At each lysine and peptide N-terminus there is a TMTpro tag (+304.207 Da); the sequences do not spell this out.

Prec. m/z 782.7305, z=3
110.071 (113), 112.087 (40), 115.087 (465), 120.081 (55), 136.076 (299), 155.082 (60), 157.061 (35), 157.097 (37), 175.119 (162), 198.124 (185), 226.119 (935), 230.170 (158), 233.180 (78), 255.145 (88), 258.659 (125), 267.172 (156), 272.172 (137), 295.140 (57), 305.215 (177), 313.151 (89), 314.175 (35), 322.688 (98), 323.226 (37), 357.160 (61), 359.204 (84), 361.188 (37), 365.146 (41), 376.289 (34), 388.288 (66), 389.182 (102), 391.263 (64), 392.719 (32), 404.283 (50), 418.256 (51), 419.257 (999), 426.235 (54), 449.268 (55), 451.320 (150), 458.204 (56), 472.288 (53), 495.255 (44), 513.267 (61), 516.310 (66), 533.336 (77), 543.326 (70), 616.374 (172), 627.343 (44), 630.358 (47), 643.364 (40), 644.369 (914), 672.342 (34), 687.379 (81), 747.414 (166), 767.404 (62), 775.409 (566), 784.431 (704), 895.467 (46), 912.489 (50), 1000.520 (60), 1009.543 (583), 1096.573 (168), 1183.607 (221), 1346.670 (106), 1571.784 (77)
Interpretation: NPQMPQYSSPQPGSALSPR, probability 0.99
Modifications: only the fixed ones
Error: -2.6 ppm
Intensity explained: 79%
Bond coverage: 17 of 18
Protein match: AT-rich interactive domain-containing protein 1A (ARID1A, O14497)
Protein's organism: Homo sapiens
Precursor neutral mass: 2345.170 Da
Labelled peaks:
110.071 113 unassigned
112.087 40 Imm-R-NH3
115.087 465 unassigned
120.081 55 unassigned
136.076 299 Imm-Y
155.082 60 int(PG)
157.061 35 unassigned
157.097 37 unassigned
175.119 162 y1
198.124 185 int(PQ-CO)
226.119 935 int(PQ)
230.170 158 unassigned
233.180 78 unassigned
255.145 88 y2-NH3
258.659 125 unassigned
267.172 156 unassigned
272.172 137 y2
295.140 57 int(SPQ-H2O)
305.215 177 tag ion
313.151 89 int(SPQ)
314.175 35 unassigned
322.688 98 unassigned
323.226 37 unassigned
357.160 61 int(PQM)
359.204 84 y3
361.188 37 unassigned
365.146 41 unassigned
376.289 34 unassigned
388.288 66 unassigned
389.182 102 int(PQY)
391.263 64 a1
392.719 32 y8++
404.283 50 unassigned
418.256 51 unassigned
419.257 999 b1
426.235 54 int(PGSAL)
449.268 55 unassigned
451.320 150 unassigned
458.204 56 unassigned
472.288 53 y4
495.255 44 unassigned
513.267 61 int(PGSALS)
516.310 66 b2
533.336 77 unassigned
543.326 70 y5
616.374 172 a3
627.343 44 b3-NH3
630.358 47 y6
643.364 40 unassigned
644.369 914 b3
672.342 34 unassigned
687.379 81 y7
747.414 166 a4
767.404 62 y8-NH3
775.409 566 b4
784.431 704 y8
895.467 46 y9-NH3
912.489 50 y9
1000.520 60 b6
1009.543 583 y10
1096.573 168 y11
1183.607 221 y12
1346.670 106 y13
1571.784 77 y15

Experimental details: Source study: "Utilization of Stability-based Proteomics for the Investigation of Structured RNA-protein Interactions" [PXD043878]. The analysed material came from Homo sapiens. Recorded for this sample: strain: LNCaP; material: nuclear lysate. The sample was digested using trypsin. Mass spectrometer Orbitrap Exploris 480, fragmentation HCD.